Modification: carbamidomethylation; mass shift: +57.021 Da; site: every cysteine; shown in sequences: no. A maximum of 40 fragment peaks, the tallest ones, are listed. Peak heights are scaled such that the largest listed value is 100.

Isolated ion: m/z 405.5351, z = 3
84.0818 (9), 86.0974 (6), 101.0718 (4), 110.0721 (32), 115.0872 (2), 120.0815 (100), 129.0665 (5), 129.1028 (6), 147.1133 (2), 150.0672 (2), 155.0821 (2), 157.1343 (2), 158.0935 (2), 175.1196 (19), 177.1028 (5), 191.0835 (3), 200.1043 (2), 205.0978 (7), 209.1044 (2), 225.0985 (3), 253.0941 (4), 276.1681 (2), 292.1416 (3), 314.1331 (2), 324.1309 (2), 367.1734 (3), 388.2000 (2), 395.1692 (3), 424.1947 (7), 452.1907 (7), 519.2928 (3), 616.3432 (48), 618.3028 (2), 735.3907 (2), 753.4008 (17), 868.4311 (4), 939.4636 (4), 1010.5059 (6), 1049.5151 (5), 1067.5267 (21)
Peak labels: 175.1196 is y1 +R | 519.2928 is y4 +DTK | 616.3432 is y5 +P | 753.4008 is y6 +H | 868.4311 is y7 +D | 939.4636 is y8 +A | 1010.5059 is y9 +A | 1067.5267 is y10 +G | 205.0978 is b2 +FG | 158.0935 is y1-NH3 | 735.3907 is y6-H2O | 1049.5151 is y10-H2O | 177.1028 is a2 | 101.0718 is internal-GA-CO | 129.0665 is internal-GA | 200.1043 is internal-GAA | 225.0985 is internal-DH-CO | 253.0941 is internal-DH | 314.1331 is internal-PDT | 324.1309 is internal-ADH | 395.1692 is internal-AADH | 84.0818 is immonium K-NH3 | 110.0721 is immonium H | 120.0815 is immonium F
Match: FGAADHPDTKR
Estimated confidence: 99%
From protein: Phosphoribosylformylglycinamidine synthase subunit PurL (purL, A0ABY3Z3V4)
Position in protein: 143-153

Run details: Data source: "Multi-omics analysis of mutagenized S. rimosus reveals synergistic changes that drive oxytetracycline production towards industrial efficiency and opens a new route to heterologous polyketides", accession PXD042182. The sample is from Streptomyces rimosus subsp. rimosus. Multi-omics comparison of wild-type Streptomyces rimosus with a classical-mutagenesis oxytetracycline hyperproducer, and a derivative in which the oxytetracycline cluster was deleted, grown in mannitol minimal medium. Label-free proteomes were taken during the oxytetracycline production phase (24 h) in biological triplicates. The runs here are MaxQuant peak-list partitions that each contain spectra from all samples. Recorded for this sample: material: cells. Enzymatic digestion was performed using trypsin. Spectra were acquired on Q Exactive HF. Where isotope peaks gave a fragment's charge, it was converted to its singly charged m/z.